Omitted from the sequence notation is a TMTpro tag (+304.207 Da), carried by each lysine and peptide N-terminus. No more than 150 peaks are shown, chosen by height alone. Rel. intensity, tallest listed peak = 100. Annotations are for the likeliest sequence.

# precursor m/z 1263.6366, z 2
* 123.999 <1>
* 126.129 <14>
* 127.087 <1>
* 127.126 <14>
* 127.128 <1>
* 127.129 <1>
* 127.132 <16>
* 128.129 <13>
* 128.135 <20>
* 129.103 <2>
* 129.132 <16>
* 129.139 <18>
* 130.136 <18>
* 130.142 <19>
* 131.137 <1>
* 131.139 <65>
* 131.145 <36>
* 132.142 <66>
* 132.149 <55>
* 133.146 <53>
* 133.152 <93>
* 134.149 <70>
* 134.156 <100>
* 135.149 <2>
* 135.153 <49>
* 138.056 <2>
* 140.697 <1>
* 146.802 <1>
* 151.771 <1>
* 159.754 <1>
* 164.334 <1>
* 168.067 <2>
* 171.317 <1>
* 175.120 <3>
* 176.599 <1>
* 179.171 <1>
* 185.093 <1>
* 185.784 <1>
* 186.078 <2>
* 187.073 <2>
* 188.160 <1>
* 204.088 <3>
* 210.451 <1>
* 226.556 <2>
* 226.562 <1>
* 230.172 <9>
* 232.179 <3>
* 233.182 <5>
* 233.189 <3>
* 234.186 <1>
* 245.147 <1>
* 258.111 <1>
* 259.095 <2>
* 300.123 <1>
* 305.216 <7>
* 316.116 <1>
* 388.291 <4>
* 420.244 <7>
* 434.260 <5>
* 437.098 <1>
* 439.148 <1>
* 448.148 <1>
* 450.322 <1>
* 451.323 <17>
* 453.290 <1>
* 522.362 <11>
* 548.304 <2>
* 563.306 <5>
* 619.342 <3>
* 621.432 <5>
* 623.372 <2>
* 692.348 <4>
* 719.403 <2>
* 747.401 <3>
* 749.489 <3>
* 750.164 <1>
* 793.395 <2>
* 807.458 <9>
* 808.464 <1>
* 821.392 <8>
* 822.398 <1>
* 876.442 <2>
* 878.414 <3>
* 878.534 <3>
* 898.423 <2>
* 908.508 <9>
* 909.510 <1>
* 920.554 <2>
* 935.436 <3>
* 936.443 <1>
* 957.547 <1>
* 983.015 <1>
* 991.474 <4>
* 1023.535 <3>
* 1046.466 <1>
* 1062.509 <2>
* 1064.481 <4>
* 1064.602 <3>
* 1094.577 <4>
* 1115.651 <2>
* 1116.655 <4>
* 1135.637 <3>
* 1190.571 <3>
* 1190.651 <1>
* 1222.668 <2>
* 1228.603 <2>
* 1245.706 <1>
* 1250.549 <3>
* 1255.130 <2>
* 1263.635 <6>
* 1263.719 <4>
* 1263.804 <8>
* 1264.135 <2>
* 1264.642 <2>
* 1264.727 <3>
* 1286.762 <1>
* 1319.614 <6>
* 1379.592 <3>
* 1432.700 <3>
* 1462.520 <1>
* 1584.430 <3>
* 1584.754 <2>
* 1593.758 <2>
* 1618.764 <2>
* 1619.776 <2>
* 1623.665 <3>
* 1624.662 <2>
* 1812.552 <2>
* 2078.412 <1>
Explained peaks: y1 +K = 451.323, y3 +GD = 623.372, y5 +PS = 807.458, y6 +T = 908.508, y7 +D = 1023.535, y8 +A = 1094.577, b1 +D = 420.244, b2 +Q = 548.304, b3 +A = 619.342, b4 +Q = 747.401, b5 +E = 876.442, b6 +D = 991.474, b7 +A = 1062.509, b8 +Q = 1190.571, b9 +E = 1319.614, b10 +I = 1432.700, b12 +AD = 1618.764, a4 = 719.403, prec-NH3^2 = 1255.130, prec^2 = 1263.635, int. EDA = 316.116, cleaved tag = 305.216, reporter ion = 126.129, reporter ion = 127.126, reporter ion = 127.128, reporter ion = 127.129, reporter ion = 127.132, reporter ion = 128.129, reporter ion = 128.135, reporter ion = 129.132, reporter ion = 129.139, reporter ion = 130.136, reporter ion = 130.142, reporter ion = 131.137, reporter ion = 131.139, reporter ion = 131.145, reporter ion = 132.142, reporter ion = 132.149, reporter ion = 133.146, reporter ion = 133.152, reporter ion = 134.149, reporter ion = 134.156, reporter ion = 135.149, reporter ion = 135.153, y5+i = 808.464, y6+i = 909.510, prec^2+i = 1264.135, prec^2+2i = 1264.642, b12+i = 1619.776
Putative peptide: DQAQEDAQEIADTPSGDK, 99%
Molecular formula: C92[13C]14H170N24[15N]4O42; Error: +8.2 ppm; Intensity explained: 81%; Protein match: Annexin (Anxa6, F8WIT2); Residues: 517-534; Organism: Mus musculus; Measured neutral mass: 2525.259 Da

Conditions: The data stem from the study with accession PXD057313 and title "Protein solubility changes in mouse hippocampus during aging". Origin (species): Mus musculus. Peptides were produced with trypsin as the protease. The instrument in this experiment was Orbitrap Exploris 480; ions were fragmented by HCD.